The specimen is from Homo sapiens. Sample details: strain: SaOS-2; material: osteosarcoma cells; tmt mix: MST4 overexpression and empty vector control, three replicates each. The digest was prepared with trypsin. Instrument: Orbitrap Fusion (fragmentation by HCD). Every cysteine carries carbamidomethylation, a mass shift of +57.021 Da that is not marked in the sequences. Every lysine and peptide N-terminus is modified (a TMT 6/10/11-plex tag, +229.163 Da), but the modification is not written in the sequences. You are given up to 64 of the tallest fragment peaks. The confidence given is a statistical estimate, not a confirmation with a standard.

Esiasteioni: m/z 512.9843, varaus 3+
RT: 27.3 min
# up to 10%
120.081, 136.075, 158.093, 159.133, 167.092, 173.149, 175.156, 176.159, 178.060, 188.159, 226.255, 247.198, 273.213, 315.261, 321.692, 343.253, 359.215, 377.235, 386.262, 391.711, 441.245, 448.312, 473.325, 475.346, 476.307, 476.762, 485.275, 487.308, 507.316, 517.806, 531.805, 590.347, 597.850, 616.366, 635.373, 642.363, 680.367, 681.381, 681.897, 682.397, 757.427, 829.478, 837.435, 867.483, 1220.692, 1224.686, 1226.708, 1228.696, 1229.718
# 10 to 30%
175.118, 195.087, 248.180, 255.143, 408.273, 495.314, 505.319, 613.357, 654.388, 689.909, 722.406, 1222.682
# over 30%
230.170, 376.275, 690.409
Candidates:
1) IKDSCVK [confident]
PTMs: only the fixed ones | Precursor mass error: -0.2 ppm | Explained intensity: 37% | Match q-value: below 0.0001 | Organism: Homo sapiens | Neutral mass: 1535.931 Da | Residues whose order the peaks leave open: none
Peak identities: 230.170 [cleaved tag]; 315.261 [a1]; 343.253 [b1]; 376.275 [y1]; 408.273 [b3++]; 475.346 [y2]; 507.316 [parent-NH3+++]; 531.805 [b5++]; 597.850 [y6++]; 635.373 [y3]; 722.406 [y4]; 837.435 [y5]